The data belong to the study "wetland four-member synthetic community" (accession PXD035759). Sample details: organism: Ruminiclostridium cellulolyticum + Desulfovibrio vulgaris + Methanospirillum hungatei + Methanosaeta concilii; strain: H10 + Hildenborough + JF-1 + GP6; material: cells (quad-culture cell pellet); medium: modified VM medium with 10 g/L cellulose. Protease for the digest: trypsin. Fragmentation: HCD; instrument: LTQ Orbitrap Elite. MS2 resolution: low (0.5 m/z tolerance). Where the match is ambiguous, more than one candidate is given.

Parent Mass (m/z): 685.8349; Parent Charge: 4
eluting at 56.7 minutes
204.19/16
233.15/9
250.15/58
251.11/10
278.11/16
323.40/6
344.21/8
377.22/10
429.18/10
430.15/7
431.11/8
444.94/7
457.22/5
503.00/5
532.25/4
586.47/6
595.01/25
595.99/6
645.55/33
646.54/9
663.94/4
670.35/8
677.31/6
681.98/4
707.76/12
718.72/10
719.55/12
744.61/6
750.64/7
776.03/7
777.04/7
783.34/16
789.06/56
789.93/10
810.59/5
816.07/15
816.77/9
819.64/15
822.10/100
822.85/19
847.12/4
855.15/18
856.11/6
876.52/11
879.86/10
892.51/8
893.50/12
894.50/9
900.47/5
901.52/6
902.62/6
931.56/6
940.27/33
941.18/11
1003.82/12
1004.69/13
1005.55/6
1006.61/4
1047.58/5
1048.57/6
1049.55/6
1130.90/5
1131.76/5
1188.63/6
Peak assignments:
204.19  y2 +GK
532.25  y5 +RGD
323.40  y6^2+ +I
444.94  y8^2+ +QD
1188.63  y11 +GQD
595.01  y11^2+
718.72  y13^2+ +FT
776.03  y14^2+ +N
819.64  y15^2+ +S
855.15  y16^2+ +A
940.27  y18^2+ +GI
707.76  y20^3+ +IK
822.10  y23^3+ +VDE
876.52  y24^3+ +Y
278.11  b2 +NY
377.22  b3 +V
777.04  b14^2+
1048.57  b19^2+
901.52  b8-H2O
250.15  a2
645.55  y6 or y12^2+
789.06  y22^3+ or b21^3+
1003.82  y19^2+ or y9
Likeliest peptide: NYVDEIKGIASNFTGQDQDIRGDGK, probability 99%
Modified residues: none; Theoretical neutral mass: 2739.3100 Da; Mass error: +0.2 ppm; Explained intensity: 59%; Cleavages seen: 14 of 24; Species: Ruminiclostridium cellulolyticum; Neutral mass: 2739.310 Da